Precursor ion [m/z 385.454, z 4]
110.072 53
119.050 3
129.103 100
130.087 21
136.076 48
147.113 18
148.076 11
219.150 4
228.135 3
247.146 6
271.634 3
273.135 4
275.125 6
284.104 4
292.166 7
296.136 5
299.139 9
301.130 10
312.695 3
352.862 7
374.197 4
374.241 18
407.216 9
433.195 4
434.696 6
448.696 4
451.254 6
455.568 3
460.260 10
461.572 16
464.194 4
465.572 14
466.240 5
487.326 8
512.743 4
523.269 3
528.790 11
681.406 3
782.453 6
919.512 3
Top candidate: (cam)-VYYHHTGHIGGIK - 75%; alternatively VYYH(cam)HTGHIGGIK - 5%
Neutral mass: 1537.787 Da
Peak assignments (top candidate): y1 (147.113), y4 (374.241), y5 (487.326), y6(2+) (312.695), y7 (681.406), y8 (782.453), y9 (919.512), y9(2+) (460.260), y10(2+) (528.790), y10(3+) (352.862), y11(3+) (407.216), y12(3+) (461.572), y1-NH3 (130.087), y9-H2O(2+) (451.254), a1 (129.103), a2 (292.166), int IGG (228.135), int YH-CO (273.135), int HH (275.125), int HTG (296.136), int YH (301.130), int HHTG (433.195), int YYH (464.194), immonium H (110.072), immonium Y (136.076)

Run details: The sample: method: data-dependent acquisition. Protein cleavage by trypsin. Precursor fragmentation: HCD.